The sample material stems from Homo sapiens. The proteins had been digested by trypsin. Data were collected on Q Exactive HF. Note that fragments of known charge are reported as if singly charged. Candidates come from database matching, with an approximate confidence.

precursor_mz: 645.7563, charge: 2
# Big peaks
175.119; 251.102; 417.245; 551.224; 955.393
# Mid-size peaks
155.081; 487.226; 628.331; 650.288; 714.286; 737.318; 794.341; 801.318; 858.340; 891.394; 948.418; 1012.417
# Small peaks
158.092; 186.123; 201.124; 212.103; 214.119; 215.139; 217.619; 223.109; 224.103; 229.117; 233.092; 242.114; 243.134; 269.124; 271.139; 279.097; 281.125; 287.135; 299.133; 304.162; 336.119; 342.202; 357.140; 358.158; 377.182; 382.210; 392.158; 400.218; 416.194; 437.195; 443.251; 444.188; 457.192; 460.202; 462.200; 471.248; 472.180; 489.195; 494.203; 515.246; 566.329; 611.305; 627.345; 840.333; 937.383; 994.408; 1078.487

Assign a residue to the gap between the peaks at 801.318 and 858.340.
Observed 57.022, residue mass 57.021, matched to glycine (G).

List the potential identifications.
DYGPGSYGGM(+15.99)DR
Confidence: confident, 99%
Lower-ranked matches: none

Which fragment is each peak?
175.119 → y1
494.203 → y4
551.224 → y5
714.286 → y6
801.318 → y7
858.340 → y8
955.393 → y9
1012.417 → y10
279.097 → b2
336.119 → b3
158.092 → y1-17
487.226 → y5-64
650.288 → y6-64
737.318 → y7-64
392.158 → y7-18(2+)
794.341 → y8-64
840.333 → y8-18
891.394 → y9-64
937.383 → y9-18
948.418 → y10-64
994.408 → y10-18
472.180 → b5-18
251.102 → a2
155.081 → int. GP
212.103 → int. GPG
224.103 → int. PGS-18
242.114 → int. PGS
299.133 → int. GPGS
462.200 → int. PGSYG

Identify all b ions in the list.
b2 and b3.

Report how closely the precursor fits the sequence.
m/z calculated: 645.7564. Resulting error: -0.2 ppm.

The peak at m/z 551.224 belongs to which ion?
m/z 551.224 corresponds to y5, i.e. the last 5 residues (GGMDR), charge 1+.

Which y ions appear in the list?
y1, y4, y5, y6, y7, y8, y9 and y10.